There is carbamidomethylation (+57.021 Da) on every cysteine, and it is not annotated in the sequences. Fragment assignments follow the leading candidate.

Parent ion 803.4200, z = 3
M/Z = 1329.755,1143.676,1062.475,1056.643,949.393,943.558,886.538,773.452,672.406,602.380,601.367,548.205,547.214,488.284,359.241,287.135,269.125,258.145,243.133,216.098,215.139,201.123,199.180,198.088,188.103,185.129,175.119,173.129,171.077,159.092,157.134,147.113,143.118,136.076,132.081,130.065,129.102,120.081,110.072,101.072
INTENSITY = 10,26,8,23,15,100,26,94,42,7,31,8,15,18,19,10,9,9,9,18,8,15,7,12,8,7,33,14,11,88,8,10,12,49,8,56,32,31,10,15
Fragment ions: 175.119 [y1], 359.241 [y3], 488.284 [y4], 601.367 [y5], 672.406 [y6], 773.452 [y7], 886.538 [y8], 943.558 [y9], 1056.643 [y10], 1143.676 [y11], 1329.755 [y12], 216.098 [b2], 287.135 [b3], 198.088 [b2-H2O], 269.125 [b3-H2O], 547.214 [b5-H2O], 548.205 [b5-NH3], 949.393 [b9-NH3], 1062.475 [b10-NH3], 101.072 [a1], 188.103 [a2], 157.134 [AI-CO internal], 173.129 [SL-CO internal], 185.129 [AI internal], 201.123 [SL internal], 215.139 [IT internal], 243.133 [IE internal], 258.145 [SLG internal], 136.076 [Imm-Y], 159.092 [Imm-W]
Candidate sequences:
* QSAYDSKADIWSLGITAIELAR | 99%
Modified residues: none | Formula: C107H170N28O35 | Calculated monoisotopic mass: 2407.2383 Da | Explained intensity: 80% | Bonds covered: 13 of 21 | Protein: Serine/threonine-protein kinase 24 (STK24, Q9Y6E0) | Protein's organism: Homo sapiens | Observed mass: 2407.238 Da | Order not shown by the fragments: Q1-S2, Y4-I10, L20-A21

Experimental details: Sampled organism(s): Homo sapiens. Conditions of this sample: material: peripheral blood mononuclear cells; treatment: inflammatory stimulation; extract: nuclear proteins; method: Q Exactive LC-MS/MS. Proteolytic enzyme: trypsin. Fragmentation by HCD.